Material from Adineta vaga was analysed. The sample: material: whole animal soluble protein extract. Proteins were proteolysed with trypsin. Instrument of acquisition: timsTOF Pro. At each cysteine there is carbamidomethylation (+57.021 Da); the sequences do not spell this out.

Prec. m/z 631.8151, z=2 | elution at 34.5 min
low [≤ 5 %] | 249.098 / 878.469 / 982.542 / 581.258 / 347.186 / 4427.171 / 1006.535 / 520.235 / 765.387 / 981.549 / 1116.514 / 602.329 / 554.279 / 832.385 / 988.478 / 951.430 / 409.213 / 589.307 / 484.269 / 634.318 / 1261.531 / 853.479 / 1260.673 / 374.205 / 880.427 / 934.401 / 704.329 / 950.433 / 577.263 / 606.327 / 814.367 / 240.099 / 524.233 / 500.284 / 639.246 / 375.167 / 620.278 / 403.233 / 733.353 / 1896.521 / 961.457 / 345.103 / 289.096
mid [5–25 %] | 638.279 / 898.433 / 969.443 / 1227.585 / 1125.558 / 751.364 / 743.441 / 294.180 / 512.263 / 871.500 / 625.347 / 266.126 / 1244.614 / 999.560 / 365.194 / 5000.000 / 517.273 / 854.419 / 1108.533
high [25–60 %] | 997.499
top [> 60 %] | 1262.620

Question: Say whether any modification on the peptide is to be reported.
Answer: Negative.

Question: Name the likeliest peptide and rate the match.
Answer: {"HQVFIGGDDFK": "99%"}

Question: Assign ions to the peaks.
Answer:
  294.18 y2+
  409.21 y3+
  524.23 y4+
  581.26 y5+
  638.28 y6+
  751.36 y7+
  898.43 y8+
  997.50 y9+
  1125.56 y10+
  266.13 b2+
  365.19 b3+
  512.26 b4+
  625.35 b5+
  854.42 b8+
  969.44 b9+
  1116.51 b10+
  733.35 y7-H2O+
  880.43 y8-H2O+
  1108.53 y10-NH3+
  554.28 y10-H2O++
  249.10 b2-NH3+
  347.19 b3-H2O+
  951.43 b9-H2O+
  484.27 a4+
  1262.62 precursor+
  345.10 int GGDD
Probable second peptide in the scan: YTQQIINEVR/2 at m/z 632.34, with y3+ 403.23, y4+ 517.27, b5+ 634.32, y6+ 743.44, y7+ 871.50, y8+ 999.56